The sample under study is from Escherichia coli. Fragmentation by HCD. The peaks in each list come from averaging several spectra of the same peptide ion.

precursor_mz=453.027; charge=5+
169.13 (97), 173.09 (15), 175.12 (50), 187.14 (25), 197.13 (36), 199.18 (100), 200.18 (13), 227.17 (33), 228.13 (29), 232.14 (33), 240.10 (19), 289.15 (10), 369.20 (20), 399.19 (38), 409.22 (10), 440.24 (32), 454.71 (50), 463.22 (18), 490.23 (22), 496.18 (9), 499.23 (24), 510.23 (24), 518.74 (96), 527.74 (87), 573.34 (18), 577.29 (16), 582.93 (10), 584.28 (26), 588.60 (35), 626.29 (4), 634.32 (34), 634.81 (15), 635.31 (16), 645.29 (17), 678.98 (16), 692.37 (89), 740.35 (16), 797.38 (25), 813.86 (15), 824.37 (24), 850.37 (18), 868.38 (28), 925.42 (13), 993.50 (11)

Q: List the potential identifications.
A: LLTGIHNEDTIEQYH(+57.02)AHGR - highly likely / LLTGIHNEDTIE(+57.02)QYHAHGR - less likely
The fragments leave the site open.

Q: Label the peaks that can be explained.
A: 199.18 -> a_2+, 518.74 -> y_8-H2O++, 527.74 -> y_8++, 175.12 -> y_1+, 454.71 -> y_7-NH3++, 399.19 -> y_6++, 588.60 -> y_14+++, 634.32 -> y_5+, 232.14 -> y_2+, 227.17 -> b_2+, 440.24 -> y_4+, 584.28 -> y_9++, 797.38 -> y_6+, 369.20 -> y_3+, 463.22 -> y_7++, 645.29 -> y_16+++, 678.98 -> y_17+++, 635.31 -> y_10++ isotope, 813.86 -> y_13++, 634.81 -> y_10++, 200.18 -> a_2+ isotope, 993.50 -> b_9+, 409.22 -> internal TGIH, 496.18 -> internal HNED, 626.29 -> y_15+++

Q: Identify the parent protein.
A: Argininosuccinate synthase (argG, P0A6E4), residues 307 to 325.